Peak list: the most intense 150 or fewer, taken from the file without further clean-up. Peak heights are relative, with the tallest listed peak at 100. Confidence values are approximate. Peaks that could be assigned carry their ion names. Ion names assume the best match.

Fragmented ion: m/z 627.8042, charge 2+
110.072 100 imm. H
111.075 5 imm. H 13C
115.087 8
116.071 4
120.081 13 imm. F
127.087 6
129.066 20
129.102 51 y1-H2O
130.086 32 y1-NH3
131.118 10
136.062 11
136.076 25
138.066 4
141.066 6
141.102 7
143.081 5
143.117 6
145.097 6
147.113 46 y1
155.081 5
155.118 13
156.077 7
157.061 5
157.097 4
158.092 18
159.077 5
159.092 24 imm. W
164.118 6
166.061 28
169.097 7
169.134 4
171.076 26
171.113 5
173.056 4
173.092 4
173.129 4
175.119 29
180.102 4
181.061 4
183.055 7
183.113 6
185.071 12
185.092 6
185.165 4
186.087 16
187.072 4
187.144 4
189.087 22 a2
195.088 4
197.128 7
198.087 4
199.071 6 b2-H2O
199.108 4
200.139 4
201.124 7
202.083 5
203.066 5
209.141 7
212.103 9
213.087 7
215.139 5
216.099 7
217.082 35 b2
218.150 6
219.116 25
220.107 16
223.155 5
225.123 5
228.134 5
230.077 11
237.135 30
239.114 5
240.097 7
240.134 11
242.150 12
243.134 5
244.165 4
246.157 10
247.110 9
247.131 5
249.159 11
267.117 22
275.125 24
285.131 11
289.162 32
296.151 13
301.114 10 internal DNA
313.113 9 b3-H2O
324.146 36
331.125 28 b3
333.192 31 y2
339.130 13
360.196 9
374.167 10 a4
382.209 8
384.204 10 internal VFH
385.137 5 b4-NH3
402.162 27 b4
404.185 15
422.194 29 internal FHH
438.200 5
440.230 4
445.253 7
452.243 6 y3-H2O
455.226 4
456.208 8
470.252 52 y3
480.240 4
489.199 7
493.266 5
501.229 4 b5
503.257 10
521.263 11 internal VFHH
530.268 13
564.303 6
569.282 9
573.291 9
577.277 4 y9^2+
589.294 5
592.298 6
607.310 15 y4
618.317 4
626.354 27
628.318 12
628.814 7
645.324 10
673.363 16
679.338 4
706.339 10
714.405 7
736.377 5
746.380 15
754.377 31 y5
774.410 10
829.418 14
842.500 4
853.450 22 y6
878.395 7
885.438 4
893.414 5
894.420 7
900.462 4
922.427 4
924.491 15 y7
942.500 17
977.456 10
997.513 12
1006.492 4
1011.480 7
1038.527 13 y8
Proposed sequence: TDNAVFHHWK (0.99)
Calculated monoisotopic mass: 1253.5942 Da
Precursor error: -0.2 ppm
Cleavages seen: 9 of 9
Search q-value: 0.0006
Precursor neutral mass: 1253.594 Da

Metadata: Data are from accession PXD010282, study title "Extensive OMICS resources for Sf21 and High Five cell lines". Species listed for the study: Spodoptera frugiperda and Trichoplusia ni. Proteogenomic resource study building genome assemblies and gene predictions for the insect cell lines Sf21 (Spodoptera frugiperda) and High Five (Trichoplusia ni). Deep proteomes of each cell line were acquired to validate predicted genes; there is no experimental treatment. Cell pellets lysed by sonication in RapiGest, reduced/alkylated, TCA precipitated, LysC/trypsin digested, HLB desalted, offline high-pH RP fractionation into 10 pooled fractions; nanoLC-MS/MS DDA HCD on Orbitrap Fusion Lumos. Experimental condition: strain: Sf21; material: cells; extract: tryptic peptides, high pH reversed-phase prefractionated; method: MaxQuant Andromeda peak list, HCD FTMS. Protein cleavage by trypsin. Multiply charged fragments may be listed at their singly charged m/z, since the data were charge-deconvoluted.